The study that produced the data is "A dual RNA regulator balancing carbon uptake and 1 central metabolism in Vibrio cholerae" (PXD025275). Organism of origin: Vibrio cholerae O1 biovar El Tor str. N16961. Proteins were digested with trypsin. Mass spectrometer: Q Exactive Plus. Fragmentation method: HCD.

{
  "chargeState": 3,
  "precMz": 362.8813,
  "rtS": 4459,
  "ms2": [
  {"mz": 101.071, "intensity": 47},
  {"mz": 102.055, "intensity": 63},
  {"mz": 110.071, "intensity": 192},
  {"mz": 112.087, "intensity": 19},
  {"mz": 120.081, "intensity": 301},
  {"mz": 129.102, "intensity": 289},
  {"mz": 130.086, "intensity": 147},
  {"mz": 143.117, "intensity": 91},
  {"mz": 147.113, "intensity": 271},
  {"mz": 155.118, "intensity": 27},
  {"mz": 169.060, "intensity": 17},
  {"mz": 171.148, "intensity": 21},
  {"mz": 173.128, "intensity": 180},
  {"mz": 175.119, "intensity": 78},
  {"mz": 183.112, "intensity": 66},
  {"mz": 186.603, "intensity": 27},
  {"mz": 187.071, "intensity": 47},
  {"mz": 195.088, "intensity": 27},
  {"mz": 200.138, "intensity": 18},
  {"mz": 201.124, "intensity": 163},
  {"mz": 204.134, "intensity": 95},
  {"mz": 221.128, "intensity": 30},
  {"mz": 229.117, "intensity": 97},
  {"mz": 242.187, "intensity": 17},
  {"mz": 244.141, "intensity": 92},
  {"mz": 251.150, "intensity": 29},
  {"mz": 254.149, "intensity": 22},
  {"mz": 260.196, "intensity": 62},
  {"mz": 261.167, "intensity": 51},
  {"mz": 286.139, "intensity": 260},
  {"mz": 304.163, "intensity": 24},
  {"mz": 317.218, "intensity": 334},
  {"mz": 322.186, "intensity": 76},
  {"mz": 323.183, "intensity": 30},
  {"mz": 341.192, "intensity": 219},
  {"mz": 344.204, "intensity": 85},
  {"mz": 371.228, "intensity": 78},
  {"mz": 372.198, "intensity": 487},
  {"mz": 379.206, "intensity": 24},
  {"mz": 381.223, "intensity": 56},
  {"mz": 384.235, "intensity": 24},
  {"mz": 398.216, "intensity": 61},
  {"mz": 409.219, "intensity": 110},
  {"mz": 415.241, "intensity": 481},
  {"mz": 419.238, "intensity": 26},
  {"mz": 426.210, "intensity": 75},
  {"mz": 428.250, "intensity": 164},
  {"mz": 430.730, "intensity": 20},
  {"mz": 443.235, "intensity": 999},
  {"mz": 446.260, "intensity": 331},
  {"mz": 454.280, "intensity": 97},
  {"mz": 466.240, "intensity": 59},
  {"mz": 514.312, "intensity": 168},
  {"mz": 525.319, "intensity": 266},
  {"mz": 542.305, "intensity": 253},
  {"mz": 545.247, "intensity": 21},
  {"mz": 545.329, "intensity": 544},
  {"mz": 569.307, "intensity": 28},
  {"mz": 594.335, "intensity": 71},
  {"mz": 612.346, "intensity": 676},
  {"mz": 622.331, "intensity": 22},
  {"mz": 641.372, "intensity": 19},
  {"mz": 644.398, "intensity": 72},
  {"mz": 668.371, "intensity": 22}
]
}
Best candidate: RSQAVVEGLK (0.99)
PTMs: none
Elemental formula: C46H83N15O15
Calculated mass: 1085.6193 Da
Matched intensity: 63%
Protein's organism: Vibrio cholerae
Observed mass: 1085.622 Da
Assigned peaks: imm. Q = 101.071, imm. E = 102.055, imm. R-NH3 = 112.087, y1-H2O = 129.102, y1-NH3 = 130.086, y1 = 147.113, int(EG-H2O) = 169.060, b3 2+ = 186.603, int(EG) = 187.071, int(VE-CO) = 201.124, int(VE) = 229.117, y2-H2O = 242.187, b2 = 244.141, y2 = 260.196, int(VEG) = 286.139, y3 = 317.218, a3 = 344.204, b3 = 372.198, a4 = 415.241, b4-NH3 = 426.210, y4-H2O = 428.250, b4 = 443.235, y4 = 446.260, a5 = 514.312, b5 = 542.305, y5 = 545.329, b6 = 641.372, y6 = 644.398